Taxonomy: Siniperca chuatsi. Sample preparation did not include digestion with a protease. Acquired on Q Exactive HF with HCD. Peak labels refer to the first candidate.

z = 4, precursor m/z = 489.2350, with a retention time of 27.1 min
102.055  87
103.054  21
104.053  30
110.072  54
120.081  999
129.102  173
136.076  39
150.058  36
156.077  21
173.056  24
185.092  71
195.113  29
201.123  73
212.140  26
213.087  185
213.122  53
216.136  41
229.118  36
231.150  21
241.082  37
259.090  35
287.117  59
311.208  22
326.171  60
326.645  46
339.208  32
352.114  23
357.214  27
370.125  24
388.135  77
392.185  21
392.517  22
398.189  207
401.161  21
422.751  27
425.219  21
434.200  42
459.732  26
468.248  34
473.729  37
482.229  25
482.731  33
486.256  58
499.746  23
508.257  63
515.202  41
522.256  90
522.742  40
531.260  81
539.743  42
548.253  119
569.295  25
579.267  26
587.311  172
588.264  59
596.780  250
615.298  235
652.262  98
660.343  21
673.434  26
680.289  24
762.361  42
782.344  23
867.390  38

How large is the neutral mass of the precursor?
The value is 1952.911 Da, the product of (m/z − 1.00728) and 4.

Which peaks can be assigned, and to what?
y1 +M (150.058), y2 +H (287.117), y3 +N (401.161), y4 +N (515.202), y5 +H (652.262), y7 +SK (867.390), y7++ (434.200), y9++ +DL (548.253), y10++ +P (596.780), y10+++ (398.189), b3 +KVE (357.214), b4 +E (486.256), b5 +E (615.298), b6 +F (762.361), y8-NH3++ (482.229), y9-NH3++ (539.743), y10-NH3++ (588.264), b4-H2O (468.248), b10-NH3++ (579.267), int(PD-CO) (185.092), int(LS) (201.123), int(PD) (213.087), int(SK) (216.136), int(VE) (229.118), int(EE-H2O) (241.082), int(EE) (259.090), int(PDL) (326.171), int(EEE-H2O) (370.125), int(EEE) (388.135), imm. E (102.055), imm. M (104.053), imm. H (110.072), imm. F (120.081)

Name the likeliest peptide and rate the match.
KVEEEFPDLSKHNNHM
Confidence: near certain, 99%

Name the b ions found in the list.
b3, b4, b5 and b6.

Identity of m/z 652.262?
The ion at m/z 652.262 is y5, corresponding to the last 5 residues (HNNHM), charge 1+.